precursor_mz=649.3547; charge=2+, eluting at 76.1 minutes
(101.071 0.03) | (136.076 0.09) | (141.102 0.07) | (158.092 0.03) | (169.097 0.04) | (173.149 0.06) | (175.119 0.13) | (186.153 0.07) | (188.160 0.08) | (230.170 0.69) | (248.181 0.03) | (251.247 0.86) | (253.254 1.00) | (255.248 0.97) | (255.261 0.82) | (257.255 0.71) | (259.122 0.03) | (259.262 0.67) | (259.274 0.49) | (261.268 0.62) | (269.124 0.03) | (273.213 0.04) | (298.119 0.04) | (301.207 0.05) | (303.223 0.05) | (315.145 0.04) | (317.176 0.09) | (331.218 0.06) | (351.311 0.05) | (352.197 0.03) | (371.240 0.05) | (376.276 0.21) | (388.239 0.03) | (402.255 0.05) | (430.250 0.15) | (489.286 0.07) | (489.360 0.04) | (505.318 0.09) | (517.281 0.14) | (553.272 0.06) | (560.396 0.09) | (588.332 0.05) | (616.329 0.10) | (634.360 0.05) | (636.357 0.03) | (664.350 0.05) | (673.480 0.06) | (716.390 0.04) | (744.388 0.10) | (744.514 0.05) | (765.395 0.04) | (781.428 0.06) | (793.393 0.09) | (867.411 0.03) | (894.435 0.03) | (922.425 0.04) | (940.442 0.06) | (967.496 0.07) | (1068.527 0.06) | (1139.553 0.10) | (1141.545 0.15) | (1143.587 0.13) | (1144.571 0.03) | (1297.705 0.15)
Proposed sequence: [TMT6plex]-TGEFEEK[TMT6plex]
How sure: high
Chemical formula: C52[13C]8H94N10[15N]2O19; Mass error: -1.4 ppm; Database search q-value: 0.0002; From protein: Calnexin (MGAL_10B072032, A0A8B6F1Q0); Taxon: Mytilus galloprovincialis; Order taken from the database: none
Fragment matches: 376.28 is y1+; 505.32 is y2+; 634.36 is y3+; 781.43 is y4+; 967.50 is y6+; 331.22 is b1+; 388.24 is b2+; 517.28 is b3+; 664.35 is b4+; 793.39 is b5+; 303.22 is a1+; 489.29 is a3+; 636.36 is a4+; 765.40 is a5+; 1297.71 is precursor+; 230.17 is intact tag
Likely co-fragmented peptide: [TMT6plex]-AEWQYSQR, charge 2, m/z 648.83; its peaks: 175.12 is y1+; 430.25 is b2+; 553.27 is y4+; 616.33 is b3+; 744.39 is b4+; 867.41 is y6+

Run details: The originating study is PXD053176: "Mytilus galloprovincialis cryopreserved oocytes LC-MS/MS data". The sample under study is from Mytilus galloprovincialis. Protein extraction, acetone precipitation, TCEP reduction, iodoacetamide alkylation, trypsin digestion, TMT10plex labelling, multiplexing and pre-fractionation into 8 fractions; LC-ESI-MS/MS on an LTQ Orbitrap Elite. Experimental condition: material: oocytes; multiplexed conditions: seawater control, DMSO 1.5 M, ethylene glycol 1.5 M, each cryoprotectant with flash freezing or monitored slow freezing; fraction: 3. Enzyme used for proteolysis: trypsin. MS instrument: LTQ Orbitrap Elite.